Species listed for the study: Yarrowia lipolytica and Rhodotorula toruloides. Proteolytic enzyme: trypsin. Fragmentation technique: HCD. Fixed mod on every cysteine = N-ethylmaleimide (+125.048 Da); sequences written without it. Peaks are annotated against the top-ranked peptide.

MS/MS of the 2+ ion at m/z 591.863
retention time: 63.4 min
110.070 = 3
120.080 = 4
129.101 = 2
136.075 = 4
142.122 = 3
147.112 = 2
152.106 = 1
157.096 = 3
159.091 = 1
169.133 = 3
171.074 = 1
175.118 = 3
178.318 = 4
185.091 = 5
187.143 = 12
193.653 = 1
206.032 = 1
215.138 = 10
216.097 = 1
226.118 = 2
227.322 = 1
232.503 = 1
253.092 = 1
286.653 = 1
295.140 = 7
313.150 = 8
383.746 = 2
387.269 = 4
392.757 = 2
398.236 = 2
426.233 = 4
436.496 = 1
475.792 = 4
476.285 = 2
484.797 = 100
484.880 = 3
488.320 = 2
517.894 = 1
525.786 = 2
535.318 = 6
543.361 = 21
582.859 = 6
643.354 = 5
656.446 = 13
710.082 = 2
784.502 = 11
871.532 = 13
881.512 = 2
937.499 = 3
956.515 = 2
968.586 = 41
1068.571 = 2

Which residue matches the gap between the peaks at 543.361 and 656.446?
The distance between the peaks is 113.085, which fits the residue mass of leucine or isoleucine (L/I), 113.084.

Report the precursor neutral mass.
From (m/z − 1.00728) × 2 we get 1181.711 Da.

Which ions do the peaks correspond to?
* 175.118 = y1+ +R
* 387.269 = y3+ +VL
* 543.361 = y5+ +GV
* 656.446 = y6+ +I
* 784.502 = y7+ +Q
* 392.757 = y7++
* 871.532 = y8+ +S
* 968.586 = y9+ +P
* 484.797 = y9++
* 535.318 = y10++ +T
* 215.138 = b2+ +LT
* 475.792 = y9-H2O++
* 476.285 = y9-NH3++
* 187.143 = a2+
* 582.859 = precursor-H2O++
* 129.101 = internal GV-CO
* 157.096 = internal GV
* 185.091 = internal PS
* 216.097 = internal SQ
* 295.140 = internal PSQ-H2O
* 313.150 = internal PSQ
* 398.236 = internal QIGV
* 426.233 = internal PSQI

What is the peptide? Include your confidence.
LTPSQIGVVLR (prob. 99%)

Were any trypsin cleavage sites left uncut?
The peptide contains none.